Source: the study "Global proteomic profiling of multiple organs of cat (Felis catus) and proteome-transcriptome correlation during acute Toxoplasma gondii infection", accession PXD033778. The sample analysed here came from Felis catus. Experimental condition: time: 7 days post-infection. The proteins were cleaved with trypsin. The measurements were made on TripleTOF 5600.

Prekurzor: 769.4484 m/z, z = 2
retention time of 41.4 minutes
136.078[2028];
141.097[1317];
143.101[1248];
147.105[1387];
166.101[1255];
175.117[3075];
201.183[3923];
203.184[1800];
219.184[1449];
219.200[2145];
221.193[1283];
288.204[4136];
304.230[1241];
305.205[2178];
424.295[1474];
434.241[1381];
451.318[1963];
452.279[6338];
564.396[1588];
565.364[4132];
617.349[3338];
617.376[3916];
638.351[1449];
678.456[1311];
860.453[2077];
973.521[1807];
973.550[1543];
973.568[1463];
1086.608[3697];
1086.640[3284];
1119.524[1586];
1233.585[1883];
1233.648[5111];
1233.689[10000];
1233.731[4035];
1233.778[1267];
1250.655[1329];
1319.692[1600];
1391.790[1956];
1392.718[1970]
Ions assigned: y1 +R 175.117 | y2 +L 288.204 | y7 860.453 | y8 +L 973.521 | y9 +L 1086.608 | b1 +(+304.21)-F 452.279 | b2 +L 565.364 | b3 +L 678.456 | b8-NH3 1233.648
Sequences that fit:
#1 (+304.21)-FLLQDTVELR | 0.99
Modifications: an iTRAQ 8-plex tag on the N-terminus
Molecular formula: C63[13C]7H116N17[15N]O20
Monoisotopic mass: 1536.8818 Da
Precursor mass error: +0.3 ppm
Intensity explained: 32%
Cleavages seen: 5 of 9
Taxon: Felis catus
Measured neutral mass: 1536.882 Da
Stretches of unproven order: Q4-E8